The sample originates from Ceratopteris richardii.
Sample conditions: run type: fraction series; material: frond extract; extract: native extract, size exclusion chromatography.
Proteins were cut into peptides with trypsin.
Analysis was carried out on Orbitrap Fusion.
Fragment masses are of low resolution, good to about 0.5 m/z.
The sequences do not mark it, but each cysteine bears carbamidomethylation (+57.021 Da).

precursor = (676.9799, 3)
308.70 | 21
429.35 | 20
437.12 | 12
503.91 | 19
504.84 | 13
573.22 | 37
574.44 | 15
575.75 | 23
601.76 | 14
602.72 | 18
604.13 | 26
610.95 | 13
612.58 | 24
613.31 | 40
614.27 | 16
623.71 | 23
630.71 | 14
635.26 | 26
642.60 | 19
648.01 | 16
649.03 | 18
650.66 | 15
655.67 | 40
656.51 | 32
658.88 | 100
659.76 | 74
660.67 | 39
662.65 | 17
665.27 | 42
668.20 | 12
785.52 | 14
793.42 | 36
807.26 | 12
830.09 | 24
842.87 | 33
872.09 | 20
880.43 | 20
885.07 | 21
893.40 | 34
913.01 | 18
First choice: HLIHNQNEYCM(ox)EVTPK, 90%
Formula: C86H133N25O28S2; Precursor mass error: -0.7 ppm; Share of listed intensity explained: 24%; Backbone bonds with an ion: 7 of 15; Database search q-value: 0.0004; Protein: UTP--glucose-1-phosphate uridylyltransferase (KP509_39G026800, A0A8T2PZY5); Protein positions: 240-255; Protein's organism: Ceratopteris richardii; Neutral mass: 2027.918 Da; Order taken from the database: H1-N7, E8-Y9, P15-K16
Assigned peaks: {"b10^2": 655.67, "y5": 573.22, "b12^2": 793.42, "b14^2": 893.40, "b13^2": 842.87, "b9^2": 575.75, "b7^2": 429.35, "y7": 880.43}